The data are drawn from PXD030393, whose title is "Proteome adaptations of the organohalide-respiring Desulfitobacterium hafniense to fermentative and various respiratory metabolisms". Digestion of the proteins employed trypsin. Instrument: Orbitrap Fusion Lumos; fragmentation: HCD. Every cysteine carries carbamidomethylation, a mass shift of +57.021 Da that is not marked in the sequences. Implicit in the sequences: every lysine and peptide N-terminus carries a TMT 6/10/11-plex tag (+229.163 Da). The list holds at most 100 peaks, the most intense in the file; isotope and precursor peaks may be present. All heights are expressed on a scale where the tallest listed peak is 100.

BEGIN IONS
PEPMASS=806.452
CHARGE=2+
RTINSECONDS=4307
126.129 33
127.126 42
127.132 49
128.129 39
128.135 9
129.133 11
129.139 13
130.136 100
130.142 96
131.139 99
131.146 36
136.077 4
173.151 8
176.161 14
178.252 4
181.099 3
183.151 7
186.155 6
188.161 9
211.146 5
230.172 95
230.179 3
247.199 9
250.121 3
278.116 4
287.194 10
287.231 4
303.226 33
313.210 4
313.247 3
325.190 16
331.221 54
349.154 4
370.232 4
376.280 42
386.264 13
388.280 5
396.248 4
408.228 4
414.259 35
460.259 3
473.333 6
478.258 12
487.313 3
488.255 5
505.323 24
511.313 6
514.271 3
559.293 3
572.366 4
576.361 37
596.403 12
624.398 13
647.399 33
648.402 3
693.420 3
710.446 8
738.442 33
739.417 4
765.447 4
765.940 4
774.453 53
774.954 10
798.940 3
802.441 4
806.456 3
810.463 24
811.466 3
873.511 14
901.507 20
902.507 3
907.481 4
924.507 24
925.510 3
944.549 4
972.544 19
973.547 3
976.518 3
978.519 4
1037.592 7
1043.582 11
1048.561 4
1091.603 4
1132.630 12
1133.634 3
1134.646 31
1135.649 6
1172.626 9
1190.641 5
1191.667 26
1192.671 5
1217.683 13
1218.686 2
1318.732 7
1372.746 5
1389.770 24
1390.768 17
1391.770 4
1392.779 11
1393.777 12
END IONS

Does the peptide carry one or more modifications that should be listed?
Yes; oxidation on M2.

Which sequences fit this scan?
1) TM[Oxidation]PLNYAAEK (confidence 0.99)

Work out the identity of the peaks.
- 376.280: y1
- 505.323: y2
- 576.361: y3
- 647.399: y4
- 810.463: y5
- 924.507: y6
- 1037.592: y7
- 1134.646: y8
- 331.221: b1
- 478.258: b2
- 802.441: b5
- 487.313: y2-H2O
- 907.481: y6-NH3
- 1217.683: y9-CH4SO
- 414.259: b2-CH4SO
- 511.313: b3-CH4SO
- 624.398: b4-CH4SO
- 738.442: b5-CH4SO
- 901.507: b6-CH4SO
- 972.544: b7-CH4SO
- 1043.582: b8-CH4SO
- 1172.626: b9-CH4SO
- 303.226: a1
- 774.453: precursor-CH4SO²⁺
- 806.456: precursor²⁺
- 325.190: internal-PLN
- 349.154: internal-NYA
- 488.255: internal-PLNY
- 559.293: internal-PLNYA
- 136.077: imm(Y)
- 230.172: whole tag
- 126.129: reporter
- 127.126: reporter
- 127.132: reporter
- 128.129: reporter
- 128.135: reporter
- 129.133: reporter
- 129.139: reporter
- 130.136: reporter
- 130.142: reporter
- 131.139: reporter
- 131.146: reporter
- 648.402: y4 13C
- 774.954: precursor-CH4SO²⁺ 13C
- 811.466: y5 13C
- 902.507: b6-CH4SO 13C
- 925.510: y6 13C
- 973.547: b7-CH4SO 13C
- 1135.649: y8 13C
- 1218.686: y9-CH4SO 13C

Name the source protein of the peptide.
Putative formate dehydrogenase formation protein FdhE (Dhaf_4268, B8FUK3), residues 224 to 233.